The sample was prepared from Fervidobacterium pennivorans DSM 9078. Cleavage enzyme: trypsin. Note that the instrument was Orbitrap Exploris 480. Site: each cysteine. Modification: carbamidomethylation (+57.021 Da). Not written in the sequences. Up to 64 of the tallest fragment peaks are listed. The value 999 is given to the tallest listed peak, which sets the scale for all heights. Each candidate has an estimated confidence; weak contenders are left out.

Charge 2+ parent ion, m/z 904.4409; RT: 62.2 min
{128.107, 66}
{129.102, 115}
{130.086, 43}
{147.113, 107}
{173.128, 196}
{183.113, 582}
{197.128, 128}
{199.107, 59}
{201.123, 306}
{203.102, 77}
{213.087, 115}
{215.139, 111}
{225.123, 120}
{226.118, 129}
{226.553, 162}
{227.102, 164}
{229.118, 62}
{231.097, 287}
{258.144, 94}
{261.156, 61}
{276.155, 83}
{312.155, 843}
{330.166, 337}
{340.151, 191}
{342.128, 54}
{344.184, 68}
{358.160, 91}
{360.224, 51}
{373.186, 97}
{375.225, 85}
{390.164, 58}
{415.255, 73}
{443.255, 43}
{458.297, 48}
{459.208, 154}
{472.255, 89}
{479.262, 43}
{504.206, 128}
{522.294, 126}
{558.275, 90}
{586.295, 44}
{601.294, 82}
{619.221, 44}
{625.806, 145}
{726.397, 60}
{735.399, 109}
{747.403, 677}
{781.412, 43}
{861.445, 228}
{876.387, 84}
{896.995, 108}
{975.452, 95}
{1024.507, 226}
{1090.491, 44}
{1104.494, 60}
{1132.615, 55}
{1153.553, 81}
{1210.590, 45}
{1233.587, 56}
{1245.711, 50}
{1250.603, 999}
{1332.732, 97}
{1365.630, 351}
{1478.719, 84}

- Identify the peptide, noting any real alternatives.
  VTEIDPEYNPQFVEK (confidence 0.99)

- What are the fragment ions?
  147.113 [y1]; 276.155 [y2]; 375.225 [y3]; 522.294 [y4]; 747.403 [y6]; 861.445 [y7]; 1024.507 [y8]; 1153.553 [y9]; 1250.603 [y10]; 625.806 [y10^2]; 1365.630 [y11]; 1478.719 [y12]; 201.123 [b2]; 330.166 [b3]; 558.275 [b5]; 129.102 [y1-H2O]; 130.086 [y1-NH3]; 258.144 [y2-H2O]; 1233.587 [y10-NH3]; 183.113 [b2-H2O]; 312.155 [b3-H2O]; 173.128 [a2]; 199.107 [PE-CO internal]; 203.102 [TE-CO internal]; 213.087 [DP internal]; 226.118 [PQ internal]; 227.102 [PE internal]; 229.118 [ID internal]; 231.097 [TE internal]; 340.151 [EID-H2O internal]; 342.128 [DPE internal]; 344.184 [TEI internal]; 358.160 [EID internal]; 373.186 [PQF internal]; 390.164 [PEY internal]; 459.208 [TEID internal]; 472.255 [PQFV internal]; 504.206 [PEYN internal]; 601.294 [PQFVE internal]